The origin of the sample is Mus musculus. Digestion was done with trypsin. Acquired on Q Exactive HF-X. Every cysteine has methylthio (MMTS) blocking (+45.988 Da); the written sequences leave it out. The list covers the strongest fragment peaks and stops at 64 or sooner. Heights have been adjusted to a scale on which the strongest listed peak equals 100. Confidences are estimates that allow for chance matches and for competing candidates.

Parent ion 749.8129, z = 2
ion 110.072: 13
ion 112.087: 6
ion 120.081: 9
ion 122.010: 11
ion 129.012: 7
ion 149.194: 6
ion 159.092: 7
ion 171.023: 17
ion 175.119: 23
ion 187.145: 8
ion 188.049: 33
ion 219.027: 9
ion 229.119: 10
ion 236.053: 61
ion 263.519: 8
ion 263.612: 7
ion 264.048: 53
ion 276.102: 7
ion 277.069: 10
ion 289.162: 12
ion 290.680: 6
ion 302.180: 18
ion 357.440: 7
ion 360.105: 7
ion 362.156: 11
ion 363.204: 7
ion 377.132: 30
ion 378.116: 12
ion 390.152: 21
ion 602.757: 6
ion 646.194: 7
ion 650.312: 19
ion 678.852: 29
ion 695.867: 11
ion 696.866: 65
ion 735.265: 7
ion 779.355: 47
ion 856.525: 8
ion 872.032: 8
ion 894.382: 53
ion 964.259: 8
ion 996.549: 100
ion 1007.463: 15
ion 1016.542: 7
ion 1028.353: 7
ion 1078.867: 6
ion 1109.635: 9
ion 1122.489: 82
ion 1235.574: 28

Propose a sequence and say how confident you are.
1) NCIDIDECLVNR (confident, 99%)

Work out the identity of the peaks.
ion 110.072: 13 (?)
ion 112.087: 6 (Imm-R-17)
ion 120.081: 9 (?)
ion 122.010: 11 (?)
ion 129.012: 7 (?)
ion 149.194: 6 (?)
ion 159.092: 7 (?)
ion 171.023: 17 (?)
ion 175.119: 23 (y1)
ion 187.145: 8 (?)
ion 188.049: 33 (?)
ion 219.027: 9 (?)
ion 229.119: 10 (int. ID)
ion 236.053: 61 (a2)
ion 263.519: 8 (?)
ion 263.612: 7 (?)
ion 264.048: 53 (b2)
ion 276.102: 7 (?)
ion 277.069: 10 (?)
ion 289.162: 12 (y2)
ion 290.680: 6 (?)
ion 302.180: 18 (?)
ion 357.440: 7 (?)
ion 360.105: 7 (b3-17)
ion 362.156: 11 (int. CLV)
ion 363.204: 7 (?)
ion 377.132: 30 (b3)
ion 378.116: 12 (int. CID)
ion 390.152: 21 (?)
ion 602.757: 6 (?)
ion 646.194: 7 (?)
ion 650.312: 19 (y5)
ion 678.852: 29 (?)
ion 695.867: 11 (?)
ion 696.866: 65 (?)
ion 735.265: 7 (?)
ion 779.355: 47 (y6)
ion 856.525: 8 (?)
ion 872.032: 8 (?)
ion 894.382: 53 (y7)
ion 964.259: 8 (?)
ion 996.549: 100 (?)
ion 1007.463: 15 (y8)
ion 1016.542: 7 (?)
ion 1028.353: 7 (?)
ion 1078.867: 6 (?)
ion 1109.635: 9 (?)
ion 1122.489: 82 (y9)
ion 1235.574: 28 (y10)

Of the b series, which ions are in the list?
b2 and b3.

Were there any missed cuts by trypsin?
No missed cleavages.